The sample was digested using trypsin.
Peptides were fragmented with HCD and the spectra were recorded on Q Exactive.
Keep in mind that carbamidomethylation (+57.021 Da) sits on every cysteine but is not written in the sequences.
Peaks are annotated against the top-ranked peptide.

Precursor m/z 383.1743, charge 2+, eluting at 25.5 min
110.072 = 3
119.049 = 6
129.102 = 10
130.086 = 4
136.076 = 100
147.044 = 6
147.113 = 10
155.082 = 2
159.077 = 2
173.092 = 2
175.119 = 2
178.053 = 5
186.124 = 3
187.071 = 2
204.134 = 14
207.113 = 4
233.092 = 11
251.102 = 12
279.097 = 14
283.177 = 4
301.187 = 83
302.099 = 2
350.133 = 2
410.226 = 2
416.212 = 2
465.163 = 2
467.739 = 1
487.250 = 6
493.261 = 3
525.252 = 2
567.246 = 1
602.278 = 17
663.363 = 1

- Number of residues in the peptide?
  Length: 7 residues.

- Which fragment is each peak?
  y1+ +K = 147.113; y2+ +G = 204.134; y3+ +P = 301.187; y4+ +D = 416.212; y5+ +A = 487.250; y6+ +D = 602.278; b2+ +YD = 279.097; b3+ +A = 350.133; b4+ +D = 465.163; y1-H2O+ = 129.102; y1-NH3+ = 130.086; y2-H2O+ = 186.124; y3-H2O+ = 283.177; a2+ = 251.102; int PG = 155.082; int DA-CO = 159.077; int DA = 187.071; int DAD = 302.099; imm Y = 136.076

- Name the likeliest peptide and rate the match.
  1) YDADPGK (0.99)

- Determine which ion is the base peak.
  m/z 136.076 = imm Y; the immonium ion of tyrosine.

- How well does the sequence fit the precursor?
  The error is 0.0 ppm, given a calculated m/z of 383.1743.